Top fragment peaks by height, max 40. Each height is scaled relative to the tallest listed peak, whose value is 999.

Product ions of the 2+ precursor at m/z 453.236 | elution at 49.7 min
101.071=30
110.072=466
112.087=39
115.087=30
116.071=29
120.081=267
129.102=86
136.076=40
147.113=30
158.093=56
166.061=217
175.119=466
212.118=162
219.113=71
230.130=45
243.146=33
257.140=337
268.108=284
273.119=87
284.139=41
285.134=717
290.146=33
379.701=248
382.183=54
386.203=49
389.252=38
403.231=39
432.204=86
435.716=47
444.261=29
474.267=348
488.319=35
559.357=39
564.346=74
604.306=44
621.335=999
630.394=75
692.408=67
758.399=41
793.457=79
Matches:
  FHFAIDR (prob. 99%)
Theoretical neutral mass: 904.4555 Da
Share of listed intensity explained: 74%
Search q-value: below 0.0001
Source protein: 5-oxoprolinase (OPLAH, O14841)
Matched peaks:
* 175.119 = y1
* 290.146 = y2
* 403.231 = y3
* 474.267 = y4
* 621.335 = y5
* 758.399 = y6
* 379.701 = y6++
* 285.134 = b2
* 432.204 = b3
* 158.093 = y1-NH3
* 273.119 = y2-NH3
* 386.203 = y3-NH3
* 604.306 = y5-NH3
* 257.140 = a2
* 219.113 = internal-FA
* 110.072 = immonium H
* 112.087 = immonium R-NH3
* 120.081 = immonium F

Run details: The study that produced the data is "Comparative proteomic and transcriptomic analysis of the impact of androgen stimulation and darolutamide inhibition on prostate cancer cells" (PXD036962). Origin (species): Homo sapiens. Conditions of this sample: strain: VCaP; material: prostate cancer cell line. The enzyme used for digestion was trypsin. Peptides were fragmented with HCD and the spectra were recorded on Q Exactive Plus.